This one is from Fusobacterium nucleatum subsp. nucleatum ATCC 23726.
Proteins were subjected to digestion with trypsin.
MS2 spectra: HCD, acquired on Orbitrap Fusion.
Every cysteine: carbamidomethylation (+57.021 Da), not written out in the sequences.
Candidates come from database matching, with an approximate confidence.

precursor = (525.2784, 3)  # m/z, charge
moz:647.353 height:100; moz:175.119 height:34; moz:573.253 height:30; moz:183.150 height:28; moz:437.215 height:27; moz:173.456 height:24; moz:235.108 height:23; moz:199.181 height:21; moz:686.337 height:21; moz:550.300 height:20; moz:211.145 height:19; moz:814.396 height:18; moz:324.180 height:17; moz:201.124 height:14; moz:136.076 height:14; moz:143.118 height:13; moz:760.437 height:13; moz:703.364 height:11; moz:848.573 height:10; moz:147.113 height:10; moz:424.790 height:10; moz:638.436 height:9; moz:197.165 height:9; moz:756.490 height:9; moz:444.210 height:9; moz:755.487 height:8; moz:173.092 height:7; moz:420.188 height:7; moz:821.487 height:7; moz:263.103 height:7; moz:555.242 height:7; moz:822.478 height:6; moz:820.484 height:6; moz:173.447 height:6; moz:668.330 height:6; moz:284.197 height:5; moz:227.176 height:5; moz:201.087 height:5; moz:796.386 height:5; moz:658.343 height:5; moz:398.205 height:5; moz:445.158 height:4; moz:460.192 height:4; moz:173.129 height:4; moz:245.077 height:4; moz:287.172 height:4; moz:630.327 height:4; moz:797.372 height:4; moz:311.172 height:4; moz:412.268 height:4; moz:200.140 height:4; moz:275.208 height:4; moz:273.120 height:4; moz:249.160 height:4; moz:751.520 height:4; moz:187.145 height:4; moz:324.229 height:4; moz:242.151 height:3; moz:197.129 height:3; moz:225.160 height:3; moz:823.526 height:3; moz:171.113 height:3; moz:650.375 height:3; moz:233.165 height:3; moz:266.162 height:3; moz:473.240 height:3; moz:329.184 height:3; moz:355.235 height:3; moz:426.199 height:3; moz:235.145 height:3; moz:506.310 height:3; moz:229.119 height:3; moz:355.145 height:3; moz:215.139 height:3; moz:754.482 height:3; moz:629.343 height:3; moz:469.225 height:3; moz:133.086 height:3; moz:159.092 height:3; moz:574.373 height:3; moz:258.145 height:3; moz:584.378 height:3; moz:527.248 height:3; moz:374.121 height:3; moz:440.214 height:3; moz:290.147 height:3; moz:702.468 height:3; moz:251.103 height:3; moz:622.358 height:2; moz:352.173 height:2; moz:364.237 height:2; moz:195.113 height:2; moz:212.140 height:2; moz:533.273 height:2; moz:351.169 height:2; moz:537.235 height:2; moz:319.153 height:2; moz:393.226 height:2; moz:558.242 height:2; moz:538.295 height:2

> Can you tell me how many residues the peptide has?
The peptide has 13 residues.

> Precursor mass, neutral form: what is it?
1572.813 Da, from (m/z − 1.00728) × 3.

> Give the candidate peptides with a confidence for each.
KAEDELQLPIFDR
Assignment confidence: 99%

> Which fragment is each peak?
y5 647.353
y1 175.119
b5 573.253
int LP-CO 183.150
y3 437.215
int FD-CO 235.108
b6 686.337
y4 550.300
int LP 211.145
b7 814.396
y5(2+) 324.180
y6 760.437
b4 444.210
int AE-CO 173.092
y3-NH3 420.188
int FD 263.103
b5-H2O 555.242
b6-H2O 668.330
int AE 201.087
b7-H2O 796.386
a6 658.343
int AEDE 445.158
int ED 245.077
y5-NH3 630.327
b7-NH3 797.372
b3-H2O 311.172
b2 200.140
y2-NH3 273.120
int LPI 324.229
int LQ 242.151
int PIFD 473.240
b3 329.184
int LQL 355.235
b4-H2O 426.199
y5-H2O 629.343
int EDE 374.121
y2 290.147
y4-NH3 533.273

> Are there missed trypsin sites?
1 altogether: after K1.

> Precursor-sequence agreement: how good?
By calculation the m/z is 525.2789, which means an error of -0.9 ppm.

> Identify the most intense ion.
m/z 647.353: y5, the last 5 residues (PIFDR), charge 1+.

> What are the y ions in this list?
y1, y2, y3, y4, y5 and y6.